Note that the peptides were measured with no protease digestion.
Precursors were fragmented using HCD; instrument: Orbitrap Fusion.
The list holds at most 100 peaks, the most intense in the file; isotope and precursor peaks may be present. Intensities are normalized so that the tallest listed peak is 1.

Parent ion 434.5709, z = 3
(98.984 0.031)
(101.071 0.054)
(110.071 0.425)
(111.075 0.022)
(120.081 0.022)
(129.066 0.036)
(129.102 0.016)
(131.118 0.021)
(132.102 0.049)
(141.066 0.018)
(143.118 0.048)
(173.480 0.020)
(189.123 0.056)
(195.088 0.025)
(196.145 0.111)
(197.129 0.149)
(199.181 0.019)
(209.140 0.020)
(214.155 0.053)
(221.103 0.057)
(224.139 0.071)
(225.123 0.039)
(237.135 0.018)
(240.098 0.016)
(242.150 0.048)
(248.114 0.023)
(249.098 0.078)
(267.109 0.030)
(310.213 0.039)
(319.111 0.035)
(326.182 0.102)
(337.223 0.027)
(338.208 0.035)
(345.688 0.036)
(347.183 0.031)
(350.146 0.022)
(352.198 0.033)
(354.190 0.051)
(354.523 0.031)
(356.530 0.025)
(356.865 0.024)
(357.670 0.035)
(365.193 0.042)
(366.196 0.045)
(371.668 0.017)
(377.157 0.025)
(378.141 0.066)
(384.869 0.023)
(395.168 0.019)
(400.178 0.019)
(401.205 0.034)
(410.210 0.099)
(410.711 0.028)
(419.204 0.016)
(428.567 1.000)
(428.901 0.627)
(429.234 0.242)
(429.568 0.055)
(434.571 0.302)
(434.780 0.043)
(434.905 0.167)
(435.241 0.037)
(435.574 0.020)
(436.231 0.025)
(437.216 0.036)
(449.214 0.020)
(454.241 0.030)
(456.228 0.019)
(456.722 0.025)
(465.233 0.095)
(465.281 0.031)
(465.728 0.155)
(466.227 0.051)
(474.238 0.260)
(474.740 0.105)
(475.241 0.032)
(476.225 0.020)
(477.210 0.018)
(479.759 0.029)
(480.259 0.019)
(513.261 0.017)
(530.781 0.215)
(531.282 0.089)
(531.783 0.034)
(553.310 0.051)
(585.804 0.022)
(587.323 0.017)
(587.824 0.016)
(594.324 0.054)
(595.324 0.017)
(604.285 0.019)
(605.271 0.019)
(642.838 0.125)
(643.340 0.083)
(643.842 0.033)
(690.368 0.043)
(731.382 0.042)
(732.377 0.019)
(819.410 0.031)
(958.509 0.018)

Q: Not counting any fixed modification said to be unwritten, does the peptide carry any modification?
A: No, nothing to report.

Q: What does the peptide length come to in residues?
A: 11 residues long.

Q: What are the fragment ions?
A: {"132.102": "y(1) +L", "189.123": "y(2) +G", "326.182": "y(3) +H", "454.241": "y(4) +Q", "553.310": "y(5) +V", "690.368": "y(6) +H", "345.688": "y(6)++", "819.410": "y(7) +E", "410.210": "y(7)++", "474.238": "y(8)++ +Q", "530.781": "y(9)++ +I", "354.190": "y(9)+++", "587.323": "y(10)++ +L", "242.150": "b(2) +QL", "585.804": "b(10)++", "436.231": "y(4)-H2O", "437.216": "y(4)-NH3", "401.205": "y(7)-H2O++", "465.233": "y(8)-H2O++", "465.728": "y(8)-NH3++", "224.139": "b(2)-H2O", "225.123": "b(2)-NH3", "337.223": "b(3)-H2O", "338.208": "b(3)-NH3", "465.281": "b(4)-H2O", "594.324": "b(5)-H2O", "731.382": "b(6)-H2O", "366.196": "b(6)-H2O++", "958.509": "b(8)-H2O", "479.759": "b(8)-H2O++", "101.071": "a(1)", "214.155": "a(2)", "428.567": "precursor-H2O+++", "434.571": "precursor+++", "195.088": "HG internal", "209.140": "HV-CO internal", "237.135": "HV internal", "249.098": "EH-H2O internal", "267.109": "EH internal", "365.193": "HVQ internal", "377.157": "QEH-H2O internal", "395.168": "QEH internal", "110.071": "imm H", "111.075": "imm H 13C", "354.523": "y(9)+++ 13C", "410.711": "y(7)++ 13C", "428.901": "precursor-H2O+++ 13C", "429.234": "precursor-H2O+++ 13C2", "429.568": "precursor-H2O+++ 13C3", "434.905": "precursor+++ 13C", "435.241": "precursor+++ 13C2", "435.574": "precursor+++ 13C3", "466.227": "y(8)-NH3++ 13C", "474.740": "y(8)++ 13C", "475.241": "y(8)++ 13C2", "480.259": "b(8)-H2O++ 13C", "531.282": "y(9)++ 13C", "531.783": "y(9)++ 13C2", "587.824": "y(10)++ 13C", "595.324": "b(5)-H2O 13C"}

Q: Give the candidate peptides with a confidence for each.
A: QLIQEHVQHGL
Est. probability: 99%